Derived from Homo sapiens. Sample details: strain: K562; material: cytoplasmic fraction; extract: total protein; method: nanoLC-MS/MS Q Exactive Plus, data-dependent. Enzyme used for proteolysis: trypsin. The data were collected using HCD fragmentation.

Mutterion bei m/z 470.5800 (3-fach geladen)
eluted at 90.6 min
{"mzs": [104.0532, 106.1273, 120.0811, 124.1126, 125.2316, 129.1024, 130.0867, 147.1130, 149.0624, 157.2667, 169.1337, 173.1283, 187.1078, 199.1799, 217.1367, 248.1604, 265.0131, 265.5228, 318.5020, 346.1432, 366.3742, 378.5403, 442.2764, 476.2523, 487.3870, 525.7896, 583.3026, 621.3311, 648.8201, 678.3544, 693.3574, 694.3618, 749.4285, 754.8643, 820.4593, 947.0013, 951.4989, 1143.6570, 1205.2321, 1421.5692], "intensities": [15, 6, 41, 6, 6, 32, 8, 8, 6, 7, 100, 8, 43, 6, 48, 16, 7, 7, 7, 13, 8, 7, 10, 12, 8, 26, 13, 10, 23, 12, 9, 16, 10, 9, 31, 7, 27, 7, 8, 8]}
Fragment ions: [(147.1130, "y1"), (248.1604, "y2"), (621.3311, "y5"), (749.4285, "y6"), (820.4593, "y7"), (951.4989, "y8"), (476.2523, "y8^2"), (525.7896, "y9^2"), (583.3026, "y10^2"), (648.8201, "y11^2"), (129.1024, "y1-H2O"), (130.0867, "y1-NH3"), (217.1367, "a2"), (346.1432, "int MDV"), (104.0532, "immonium M")]
Peptide: LMDVMAKEMLTK
Conf.: 99%
Elemental formula: C60H108N14O18S3
Cleavages seen: 9 of 11
Species: Homo sapiens
Measured neutral mass: 1408.718 Da
Order taken from the database: E8-L10